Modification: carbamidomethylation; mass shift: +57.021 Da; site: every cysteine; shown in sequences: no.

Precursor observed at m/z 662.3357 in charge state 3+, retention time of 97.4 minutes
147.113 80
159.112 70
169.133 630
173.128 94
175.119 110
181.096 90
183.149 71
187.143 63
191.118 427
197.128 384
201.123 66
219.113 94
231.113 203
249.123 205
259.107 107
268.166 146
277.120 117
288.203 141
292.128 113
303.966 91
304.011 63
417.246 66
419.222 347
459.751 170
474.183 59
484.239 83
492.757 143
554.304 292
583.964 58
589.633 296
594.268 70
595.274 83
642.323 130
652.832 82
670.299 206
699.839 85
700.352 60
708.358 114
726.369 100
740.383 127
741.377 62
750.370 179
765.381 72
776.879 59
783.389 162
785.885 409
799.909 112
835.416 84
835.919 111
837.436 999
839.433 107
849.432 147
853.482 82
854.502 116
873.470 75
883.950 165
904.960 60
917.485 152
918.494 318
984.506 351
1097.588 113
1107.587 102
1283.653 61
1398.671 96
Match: AFPVATN(+0.98)GEIFPWHELR
Confidence in the match: 0.99
Modified residues: deamidation on N7
Bond coverage: 14 of 16
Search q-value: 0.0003
Protein: Endoplasmic reticulum aminopeptidase 2 (ERAP2, A6QPT7)
Location: 46-62
Residues the ladder does not order: A1-F2, G8-E9
Peak labels:
147.113 80 ?
159.112 70 ?
169.133 630 int PV-CO
173.128 94 ?
175.119 110 y1
181.096 90 ?
183.149 71 ?
187.143 63 ?
191.118 427 a2
197.128 384 int PV
201.123 66 ?
219.113 94 b2
231.113 203 ?
249.123 205 ?
259.107 107 ?
268.166 146 int PVA
277.120 117 ?
288.203 141 y2
292.128 113 ?
303.966 91 ?
304.011 63 ?
417.246 66 y3
419.222 347 y6^2+
459.751 170 ?
474.183 59 ?
484.239 83 y7-NH3^2+
492.757 143 y7^2+
554.304 292 y4
583.964 58 ?
589.633 296 y15^3+
594.268 70 ?
595.274 83 ?
642.323 130 y10^2+
652.832 82 ?
670.299 206 ?
699.839 85 y11^2+
700.352 60 ?
708.358 114 ?
726.369 100 ?
740.383 127 y5
741.377 62 ?
750.370 179 y12^2+
765.381 72 ?
776.879 59 y13-H2O^2+
783.389 162 ?
785.885 409 y13^2+
799.909 112 ?
835.416 84 y14^2+
835.919 111 y14^2+ M+1
837.436 999 y6
839.433 107 ?
849.432 147 ?
853.482 82 ?
854.502 116 ?
873.470 75 ?
883.950 165 y15^2+
904.960 60 ?
917.485 152 ?
918.494 318 ?
984.506 351 y7
1097.588 113 y8
1107.587 102 ?
1283.653 61 y10
1398.671 96 y11

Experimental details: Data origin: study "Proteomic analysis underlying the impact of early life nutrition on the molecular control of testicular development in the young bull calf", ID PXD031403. The origin of the sample is Bos taurus. Sample conditions: material: testes parenchyma. The digest was prepared with trypsin. Which instrument and fragmentation? Q Exactive and HCD.